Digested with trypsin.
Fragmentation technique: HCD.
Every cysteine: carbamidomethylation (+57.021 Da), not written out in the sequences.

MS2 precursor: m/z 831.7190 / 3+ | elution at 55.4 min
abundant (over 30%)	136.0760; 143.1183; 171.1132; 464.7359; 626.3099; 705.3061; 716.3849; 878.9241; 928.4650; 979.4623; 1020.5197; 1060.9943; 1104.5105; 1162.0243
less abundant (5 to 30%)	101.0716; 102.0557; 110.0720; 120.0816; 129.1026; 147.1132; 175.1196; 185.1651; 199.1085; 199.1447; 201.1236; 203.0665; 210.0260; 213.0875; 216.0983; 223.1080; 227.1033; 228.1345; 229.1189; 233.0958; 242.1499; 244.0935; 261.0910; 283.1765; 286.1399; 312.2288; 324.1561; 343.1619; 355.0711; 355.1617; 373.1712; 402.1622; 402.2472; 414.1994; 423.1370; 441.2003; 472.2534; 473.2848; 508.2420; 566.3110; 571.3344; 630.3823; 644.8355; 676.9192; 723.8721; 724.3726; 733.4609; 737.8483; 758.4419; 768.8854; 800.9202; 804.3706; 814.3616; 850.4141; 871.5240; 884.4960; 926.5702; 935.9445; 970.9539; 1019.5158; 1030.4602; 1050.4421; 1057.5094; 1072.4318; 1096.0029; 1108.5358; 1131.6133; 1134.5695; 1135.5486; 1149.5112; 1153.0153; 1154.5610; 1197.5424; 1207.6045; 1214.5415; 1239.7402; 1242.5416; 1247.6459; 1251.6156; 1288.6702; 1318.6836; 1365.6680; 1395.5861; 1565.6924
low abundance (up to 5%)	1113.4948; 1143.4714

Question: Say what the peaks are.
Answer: 175.12 is y1 +R, 402.25 is y4 +GGL, 473.28 is y5 +A, 716.38 is y7 +GW, 928.47 is y9 +PD, 464.74 is y9++, 1057.51 is y10 +E, 1154.56 is y11 +P, 1251.62 is y12 +P, 626.31 is y12++, 768.89 is y14++ +RE, 850.41 is y15++ +Y, 878.92 is y16++ +G, 935.94 is y17++ +N, 979.46 is y18++ +S, 1060.99 is y19++ +Y, 1104.51 is y20++ +S, 1162.02 is y21++ +D, 1197.54 is y22++ +A, 171.11 is b2 +VA, 286.14 is b3 +D, 373.17 is b4 +S, 1113.49 is b10, 1242.54 is b11 +E, 1565.69 is b14 +PPE, 970.95 is y18-NH3++, 1096.00 is y20-NH3++, 1153.02 is y21-H2O++, 355.16 is b4-H2O, 143.12 is a2, 1214.54 is a11, 199.11 is int. EP-CO, 203.07 is int. DS, 213.09 is int. PD, 227.10 is int. EP, 228.13 is int. GGL, 324.16 is int. EPP, 102.06 is imm(E), 136.08 is imm(Y)

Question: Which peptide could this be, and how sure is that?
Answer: VADSYSNGYREPPEPDGWAGGLR 99%

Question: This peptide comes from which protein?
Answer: OTU domain-containing protein 7B (OTUD7B, Q6GQQ9), residues 771 to 793.

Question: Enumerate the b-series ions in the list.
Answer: b2, b3, b4, b10, b11 and b14.

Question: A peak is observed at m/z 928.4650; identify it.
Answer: m/z 928.4650 corresponds to y9, i.e. the last 9 residues (PDGWAGGLR), charge 1+.

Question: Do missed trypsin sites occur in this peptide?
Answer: 1 altogether: after R10.